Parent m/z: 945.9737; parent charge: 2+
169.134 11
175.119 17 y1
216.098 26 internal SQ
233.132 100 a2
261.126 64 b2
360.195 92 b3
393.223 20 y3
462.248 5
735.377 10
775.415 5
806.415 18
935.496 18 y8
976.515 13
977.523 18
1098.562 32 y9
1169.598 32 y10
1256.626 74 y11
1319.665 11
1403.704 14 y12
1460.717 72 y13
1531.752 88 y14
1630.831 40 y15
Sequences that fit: {"M[Oxidation]IVAGFSAYSQVLDFAR": "firm, 99%"}
PTMs: oxidation on M1; Chemical formula: C86H131N21O25S; Theoretical neutral mass: 1889.9346 Da; Mass error: -0.9 ppm; Intensity explained: 88%; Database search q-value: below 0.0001; Species: Pseudomonas putida; Measured neutral mass: 1889.933 Da; Residues whose order the peaks leave open: M1-I2, S10-D14, F15-A16

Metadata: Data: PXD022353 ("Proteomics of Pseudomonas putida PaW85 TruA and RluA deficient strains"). Taxon: Pseudomonas putida KT2440. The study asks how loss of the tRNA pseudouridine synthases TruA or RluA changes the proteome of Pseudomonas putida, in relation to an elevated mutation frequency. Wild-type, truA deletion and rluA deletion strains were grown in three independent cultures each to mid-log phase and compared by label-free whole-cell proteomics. Protein cleavage by trypsin. Instrument | LTQ Orbitrap XL.